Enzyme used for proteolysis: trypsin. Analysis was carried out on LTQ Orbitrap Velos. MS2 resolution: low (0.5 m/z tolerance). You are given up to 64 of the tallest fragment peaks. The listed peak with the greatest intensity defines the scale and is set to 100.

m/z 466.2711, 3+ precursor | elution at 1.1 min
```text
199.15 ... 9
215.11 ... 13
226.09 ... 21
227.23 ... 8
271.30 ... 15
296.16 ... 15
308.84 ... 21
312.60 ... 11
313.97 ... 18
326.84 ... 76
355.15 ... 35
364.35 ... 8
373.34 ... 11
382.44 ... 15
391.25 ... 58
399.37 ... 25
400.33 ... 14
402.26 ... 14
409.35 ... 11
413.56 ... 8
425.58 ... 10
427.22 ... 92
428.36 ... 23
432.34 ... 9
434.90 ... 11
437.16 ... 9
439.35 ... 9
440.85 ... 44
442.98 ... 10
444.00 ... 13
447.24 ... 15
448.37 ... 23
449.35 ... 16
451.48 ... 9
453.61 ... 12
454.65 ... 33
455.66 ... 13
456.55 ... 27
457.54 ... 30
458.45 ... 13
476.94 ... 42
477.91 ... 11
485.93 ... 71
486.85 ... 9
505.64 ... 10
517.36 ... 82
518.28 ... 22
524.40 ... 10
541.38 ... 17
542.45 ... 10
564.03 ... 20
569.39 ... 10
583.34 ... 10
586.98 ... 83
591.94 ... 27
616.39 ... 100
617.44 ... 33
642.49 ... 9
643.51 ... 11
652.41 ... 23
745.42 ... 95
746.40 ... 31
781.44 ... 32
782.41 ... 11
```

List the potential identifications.
- ITVLPQEVDALAK, 0.99

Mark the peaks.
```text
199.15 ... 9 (?)
215.11 ... 13 (b2)
226.09 ... 21 (?)
227.23 ... 8 (?)
271.30 ... 15 (?)
296.16 ... 15 (b3-H2O)
308.84 ... 21 (y6(2+))
312.60 ... 11 (?)
313.97 ... 18 (?)
326.84 ... 76 (b6(2+))
355.15 ... 35 (?)
364.35 ... 8 (?)
373.34 ... 11 (y7(2+))
382.44 ... 15 (?)
391.25 ... 58 (b7(2+))
399.37 ... 25 (?)
400.33 ... 14 (?)
402.26 ... 14 (y4)
409.35 ... 11 (?)
413.56 ... 8 (?)
425.58 ... 10 (?)
427.22 ... 92 (b4)
428.36 ... 23 (b4 isotope)
432.34 ... 9 (?)
434.90 ... 11 (?)
437.16 ... 9 (y8(2+))
439.35 ... 9 (?)
440.85 ... 44 (b8(2+))
442.98 ... 10 (?)
444.00 ... 13 (?)
447.24 ... 15 (?)
448.37 ... 23 (?)
449.35 ... 16 (?)
451.48 ... 9 (?)
453.61 ... 12 (?)
454.65 ... 33 (?)
455.66 ... 13 (?)
456.55 ... 27 (?)
457.54 ... 30 (?)
458.45 ... 13 (?)
476.94 ... 42 (?)
477.91 ... 11 (?)
485.93 ... 71 (y9(2+))
486.85 ... 9 (?)
505.64 ... 10 (?)
517.36 ... 82 (y5)
518.28 ... 22 (y5 isotope)
524.40 ... 10 (b5)
541.38 ... 17 (?)
542.45 ... 10 (?)
564.03 ... 20 (?)
569.39 ... 10 (?)
583.34 ... 10 (?)
586.98 ... 83 (?)
591.94 ... 27 (y11(2+))
616.39 ... 100 (y6)
617.44 ... 33 (y6 isotope)
642.49 ... 9 (y12(2+))
643.51 ... 11 (?)
652.41 ... 23 (b6)
745.42 ... 95 (y7)
746.40 ... 31 (y7 isotope)
781.44 ... 32 (b7)
782.41 ... 11 (b7 isotope)
```

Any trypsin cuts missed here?
None present.

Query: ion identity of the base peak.
Assignment for m/z 616.39: y6, i.e. the last 6 residues (VDALAK), charge 1+.

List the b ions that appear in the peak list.
b2, b4, b5, b6, b7 and b8.

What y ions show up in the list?
y4, y5, y6, y7, y8, y9, y11 and y12.